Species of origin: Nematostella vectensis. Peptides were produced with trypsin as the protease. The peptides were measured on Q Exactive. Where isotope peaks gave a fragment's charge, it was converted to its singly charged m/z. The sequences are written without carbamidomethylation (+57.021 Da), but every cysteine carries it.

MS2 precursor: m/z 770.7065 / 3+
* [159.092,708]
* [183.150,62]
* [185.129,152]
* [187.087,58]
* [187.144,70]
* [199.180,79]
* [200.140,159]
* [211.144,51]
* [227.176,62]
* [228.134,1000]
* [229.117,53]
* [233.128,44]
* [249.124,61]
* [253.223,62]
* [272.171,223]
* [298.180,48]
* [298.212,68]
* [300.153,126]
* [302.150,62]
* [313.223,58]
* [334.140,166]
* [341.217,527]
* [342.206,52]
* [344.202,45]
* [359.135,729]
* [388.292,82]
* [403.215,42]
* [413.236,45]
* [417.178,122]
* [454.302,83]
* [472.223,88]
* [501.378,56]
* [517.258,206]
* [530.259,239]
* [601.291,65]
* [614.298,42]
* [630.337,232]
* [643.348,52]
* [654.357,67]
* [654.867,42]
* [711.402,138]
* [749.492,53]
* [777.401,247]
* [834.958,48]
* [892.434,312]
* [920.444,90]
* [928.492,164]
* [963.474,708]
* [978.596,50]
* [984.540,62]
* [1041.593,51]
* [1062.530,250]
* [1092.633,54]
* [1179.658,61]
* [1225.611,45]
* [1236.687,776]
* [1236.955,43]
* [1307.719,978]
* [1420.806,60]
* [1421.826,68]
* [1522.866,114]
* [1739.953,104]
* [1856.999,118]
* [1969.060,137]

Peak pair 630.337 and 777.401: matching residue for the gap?
The distance between the peaks is 147.064, which fits the residue mass of phenylalanine (F), 147.068.

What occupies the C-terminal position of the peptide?
Residue: arginine (R).

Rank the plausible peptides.
DGWLPISAMNYVADFLNMPR - near certain, 99%

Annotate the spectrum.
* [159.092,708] [imm W]
* [183.150,62] [none]
* [185.129,152] [none]
* [187.087,58] [none]
* [187.144,70] [none]
* [199.180,79] [none]
* [200.140,159] [none]
* [211.144,51] [none]
* [227.176,62] [none]
* [228.134,1000] [none]
* [229.117,53] [none]
* [233.128,44] [none]
* [249.124,61] [none]
* [253.223,62] [none]
* [272.171,223] [y2]
* [298.180,48] [none]
* [298.212,68] [none]
* [300.153,126] [none]
* [302.150,62] [none]
* [313.223,58] [none]
* [334.140,166] [internal ADF]
* [341.217,527] [none]
* [342.206,52] [none]
* [344.202,45] [none]
* [359.135,729] [b3]
* [388.292,82] [none]
* [403.215,42] [y3]
* [413.236,45] [none]
* [417.178,122] [none]
* [454.302,83] [none]
* [472.223,88] [b4]
* [501.378,56] [none]
* [517.258,206] [y4]
* [530.259,239] [none]
* [601.291,65] [none]
* [614.298,42] [internal PISAMN]
* [630.337,232] [y5]
* [643.348,52] [none]
* [654.357,67] [none]
* [654.867,42] [none]
* [711.402,138] [none]
* [749.492,53] [none]
* [777.401,247] [y6]
* [834.958,48] [none]
* [892.434,312] [y7]
* [920.444,90] [none]
* [928.492,164] [none]
* [963.474,708] [y8]
* [978.596,50] [none]
* [984.540,62] [none]
* [1041.593,51] [none]
* [1062.530,250] [y9]
* [1092.633,54] [none]
* [1179.658,61] [none]
* [1225.611,45] [y10]
* [1236.687,776] [none]
* [1236.955,43] [none]
* [1307.719,978] [none]
* [1420.806,60] [none]
* [1421.826,68] [none]
* [1522.866,114] [none]
* [1739.953,104] [none]
* [1856.999,118] [none]
* [1969.060,137] [none]

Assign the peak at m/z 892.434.
m/z: 892.434 | Ion: y7 | Description: the last 7 residues (DFLNMPR), charge 1+

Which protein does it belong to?
NADH dehydrogenase [ubiquinone] flavoprotein 2, mitochondrial (NEMVEDRAFT_v1g90754, A7RRK0), residues 67 to 86.

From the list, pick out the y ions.
y2, y3, y4, y5, y6, y7, y8, y9 and y10.